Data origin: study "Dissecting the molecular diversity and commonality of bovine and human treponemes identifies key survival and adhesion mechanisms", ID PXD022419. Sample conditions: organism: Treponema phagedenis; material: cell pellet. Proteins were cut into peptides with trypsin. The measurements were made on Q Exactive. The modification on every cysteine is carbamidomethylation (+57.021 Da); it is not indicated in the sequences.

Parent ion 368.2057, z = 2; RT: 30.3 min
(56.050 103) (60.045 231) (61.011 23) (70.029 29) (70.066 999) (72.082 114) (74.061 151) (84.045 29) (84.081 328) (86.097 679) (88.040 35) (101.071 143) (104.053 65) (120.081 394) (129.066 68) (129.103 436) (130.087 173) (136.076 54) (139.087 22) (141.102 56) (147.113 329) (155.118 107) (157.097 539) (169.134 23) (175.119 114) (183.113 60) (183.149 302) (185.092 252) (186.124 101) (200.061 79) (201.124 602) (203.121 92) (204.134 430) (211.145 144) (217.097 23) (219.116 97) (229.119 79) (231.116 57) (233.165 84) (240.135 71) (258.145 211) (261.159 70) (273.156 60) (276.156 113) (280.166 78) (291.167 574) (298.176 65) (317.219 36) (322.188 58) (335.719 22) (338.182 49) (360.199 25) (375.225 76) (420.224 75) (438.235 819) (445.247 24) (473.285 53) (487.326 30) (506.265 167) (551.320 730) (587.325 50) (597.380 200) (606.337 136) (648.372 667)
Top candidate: SPLFSGK (very high)
Formula: C34H54N8O10
Theoretical neutral mass: 734.3963 Da
Precursor mass error: +0.8 ppm
Explained intensity: 71%
Bond coverage: 6 of 6
Order not fixed by the main ion series: none
Labelled peaks:
mz,ion
60.05,a1
70.07,P immonium
84.08,K-NH3 immonium
86.10,L/I immonium
120.08,F immonium
129.10,y1-H2O
130.09,y1-NH3
147.11,y1
157.10,a2
183.15,int(PL-CO)
185.09,b2
186.12,y2-H2O
204.13,y2
211.15,int(PL)
233.17,int(LF-CO)
261.16,int(LF)
273.16,y3-H2O
280.17,b3-H2O
291.17,y3
298.18,b3
420.22,y4-H2O
438.24,y4
445.25,b4
551.32,y5
648.37,y6